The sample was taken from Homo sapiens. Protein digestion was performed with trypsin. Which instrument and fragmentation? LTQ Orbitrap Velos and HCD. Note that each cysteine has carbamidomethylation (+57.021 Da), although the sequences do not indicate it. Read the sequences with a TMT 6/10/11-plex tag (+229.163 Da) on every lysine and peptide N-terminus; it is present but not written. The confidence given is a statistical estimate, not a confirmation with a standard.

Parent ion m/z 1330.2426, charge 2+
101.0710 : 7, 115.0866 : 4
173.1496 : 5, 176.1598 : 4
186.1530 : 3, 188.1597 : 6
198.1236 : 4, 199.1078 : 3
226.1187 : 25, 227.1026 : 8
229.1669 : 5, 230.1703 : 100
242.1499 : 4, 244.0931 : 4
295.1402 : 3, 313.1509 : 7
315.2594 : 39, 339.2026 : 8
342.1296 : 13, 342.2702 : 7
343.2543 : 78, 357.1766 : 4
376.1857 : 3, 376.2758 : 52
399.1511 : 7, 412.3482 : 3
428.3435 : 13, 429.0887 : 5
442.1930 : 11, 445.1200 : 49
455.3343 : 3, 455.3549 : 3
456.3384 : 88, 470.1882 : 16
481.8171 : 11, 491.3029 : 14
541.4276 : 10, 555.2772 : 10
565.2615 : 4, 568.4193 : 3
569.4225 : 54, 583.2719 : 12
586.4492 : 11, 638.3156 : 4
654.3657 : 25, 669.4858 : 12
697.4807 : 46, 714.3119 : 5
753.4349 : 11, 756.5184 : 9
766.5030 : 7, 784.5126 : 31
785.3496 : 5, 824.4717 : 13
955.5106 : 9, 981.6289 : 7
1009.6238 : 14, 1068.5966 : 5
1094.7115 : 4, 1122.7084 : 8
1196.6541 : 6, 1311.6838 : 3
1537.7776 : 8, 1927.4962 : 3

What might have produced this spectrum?
ILLQSPQLPEDGALMAVYDK - confident

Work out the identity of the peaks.
376.2758 (y1), 491.3029 (y2), 654.3657 (y3), 753.4349 (y4), 824.4717 (y5), 955.5106 (y6), 1068.5966 (y7), 1196.6541 (y9), 1311.6838 (y10), 1537.7776 (y12), 343.2543 (b1), 456.3384 (b2), 569.4225 (b3), 697.4807 (b4), 784.5126 (b5), 1009.6238 (b7), 1122.7084 (b8), 766.5030 (b5-H2O), 315.2594 (a1), 428.3435 (a2), 541.4276 (a3), 669.4858 (a4), 756.5184 (a5), 981.6289 (a7), 1094.7115 (a8), 198.1236 (internal PQ-CO), 199.1078 (internal PE-CO), 226.1187 (internal PQ), 227.1026 (internal PE), 242.1499 (internal LQ), 244.0931 (internal DGA), 295.1402 (internal QSP-H2O), 313.1509 (internal QSP), 339.2026 (internal PQL), 342.1296 (internal PED), 357.1766 (internal DGAL), 399.1511 (internal PEDG), 470.1882 (internal PEDGA), 583.2719 (internal PEDGAL), 101.0710 (imm Q), 230.1703 (whole tag)

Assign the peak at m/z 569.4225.
The annotation at m/z 569.4225 is b3, which stands for the first 3 residues (ILL), charge 1+.